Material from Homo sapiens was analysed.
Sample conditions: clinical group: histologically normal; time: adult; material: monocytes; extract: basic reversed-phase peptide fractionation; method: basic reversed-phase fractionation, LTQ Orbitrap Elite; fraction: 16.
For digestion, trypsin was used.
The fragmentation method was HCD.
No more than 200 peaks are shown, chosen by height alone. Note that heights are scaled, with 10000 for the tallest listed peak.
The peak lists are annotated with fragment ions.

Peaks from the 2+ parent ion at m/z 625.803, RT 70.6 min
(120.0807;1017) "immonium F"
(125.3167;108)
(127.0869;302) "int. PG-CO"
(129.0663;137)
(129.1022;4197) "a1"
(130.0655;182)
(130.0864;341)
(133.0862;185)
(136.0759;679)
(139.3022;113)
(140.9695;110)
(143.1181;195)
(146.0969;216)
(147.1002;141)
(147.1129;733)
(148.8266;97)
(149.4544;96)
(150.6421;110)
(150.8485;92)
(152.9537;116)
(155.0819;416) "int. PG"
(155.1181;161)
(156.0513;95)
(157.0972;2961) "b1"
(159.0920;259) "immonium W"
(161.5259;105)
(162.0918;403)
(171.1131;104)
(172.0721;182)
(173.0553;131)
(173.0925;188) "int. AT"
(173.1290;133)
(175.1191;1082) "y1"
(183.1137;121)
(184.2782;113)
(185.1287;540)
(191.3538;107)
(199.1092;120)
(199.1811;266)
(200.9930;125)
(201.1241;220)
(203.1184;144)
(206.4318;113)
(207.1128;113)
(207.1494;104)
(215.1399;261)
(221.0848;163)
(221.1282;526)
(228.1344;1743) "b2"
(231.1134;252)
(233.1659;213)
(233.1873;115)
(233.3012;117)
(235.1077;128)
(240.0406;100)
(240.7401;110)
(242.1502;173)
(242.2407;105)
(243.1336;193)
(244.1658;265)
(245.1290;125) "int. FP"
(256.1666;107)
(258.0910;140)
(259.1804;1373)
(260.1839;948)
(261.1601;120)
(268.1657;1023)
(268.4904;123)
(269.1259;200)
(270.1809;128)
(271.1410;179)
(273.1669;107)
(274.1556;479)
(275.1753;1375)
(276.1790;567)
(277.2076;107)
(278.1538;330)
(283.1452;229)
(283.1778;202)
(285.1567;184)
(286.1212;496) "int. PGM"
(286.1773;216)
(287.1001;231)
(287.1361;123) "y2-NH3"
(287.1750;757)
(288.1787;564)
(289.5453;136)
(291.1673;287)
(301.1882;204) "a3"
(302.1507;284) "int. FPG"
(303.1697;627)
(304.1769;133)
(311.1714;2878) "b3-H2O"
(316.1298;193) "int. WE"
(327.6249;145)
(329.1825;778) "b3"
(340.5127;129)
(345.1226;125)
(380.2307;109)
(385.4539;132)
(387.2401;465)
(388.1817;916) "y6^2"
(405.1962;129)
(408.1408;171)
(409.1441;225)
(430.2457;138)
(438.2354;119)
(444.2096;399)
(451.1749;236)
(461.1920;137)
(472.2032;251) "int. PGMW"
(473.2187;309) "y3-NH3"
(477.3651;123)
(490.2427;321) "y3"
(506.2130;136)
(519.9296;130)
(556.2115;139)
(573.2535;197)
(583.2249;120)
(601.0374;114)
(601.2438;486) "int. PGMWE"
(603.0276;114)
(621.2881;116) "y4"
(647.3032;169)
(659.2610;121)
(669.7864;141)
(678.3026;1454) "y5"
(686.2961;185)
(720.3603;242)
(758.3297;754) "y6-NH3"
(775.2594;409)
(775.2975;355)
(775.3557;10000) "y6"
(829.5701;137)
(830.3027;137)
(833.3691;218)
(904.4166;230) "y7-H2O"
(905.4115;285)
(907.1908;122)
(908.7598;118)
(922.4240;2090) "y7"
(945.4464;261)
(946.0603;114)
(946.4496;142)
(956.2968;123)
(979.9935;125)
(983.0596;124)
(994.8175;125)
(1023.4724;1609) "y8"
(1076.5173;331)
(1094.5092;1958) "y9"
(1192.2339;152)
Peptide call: [+43.0058]-IATFPGMWER
Chance of being right: 99%
Mods: carbamylation on the N-terminus
Calculated monoisotopic mass: 1249.5914 Da
Protein match: Kynurenine--oxoglutarate transaminase 3 (KYAT3, Q6YP21)
Residues: 262-271
Residues the ladder does not order: W8-E9